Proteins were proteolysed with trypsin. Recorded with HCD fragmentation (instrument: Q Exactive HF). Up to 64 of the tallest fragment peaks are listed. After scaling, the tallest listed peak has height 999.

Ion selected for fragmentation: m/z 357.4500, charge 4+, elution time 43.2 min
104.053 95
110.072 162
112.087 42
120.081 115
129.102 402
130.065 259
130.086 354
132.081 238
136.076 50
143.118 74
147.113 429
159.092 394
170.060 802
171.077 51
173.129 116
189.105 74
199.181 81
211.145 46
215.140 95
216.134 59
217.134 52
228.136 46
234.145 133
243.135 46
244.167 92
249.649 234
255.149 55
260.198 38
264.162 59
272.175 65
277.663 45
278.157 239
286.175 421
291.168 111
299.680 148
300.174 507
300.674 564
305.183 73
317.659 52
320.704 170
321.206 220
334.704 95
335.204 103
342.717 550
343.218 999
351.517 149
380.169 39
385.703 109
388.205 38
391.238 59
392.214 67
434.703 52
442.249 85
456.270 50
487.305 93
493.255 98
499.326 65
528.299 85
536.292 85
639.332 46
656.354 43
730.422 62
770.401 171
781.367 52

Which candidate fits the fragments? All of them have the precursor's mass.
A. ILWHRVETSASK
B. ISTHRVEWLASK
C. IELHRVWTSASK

C
The number of matched b and y ions is 5 for A, 3 for B and 8 for C.

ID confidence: 99%
Annotated peaks:
ion	m/z
Imm-H	110.072
Imm-R-NH3	112.087
y1-H2O	129.102
y1-NH3	130.086
y1	147.113
Imm-W	159.092
a2	215.140
y2-H2O	216.134
b5+++	217.134
y2	234.145
b2	243.135
y3	305.183
y4	392.214
y5	493.255
y9++	536.292
Another precursor seems to contribute: WINQHLMK (3+), giving y3 391.238, y4 528.299, y5 656.354, y6 770.401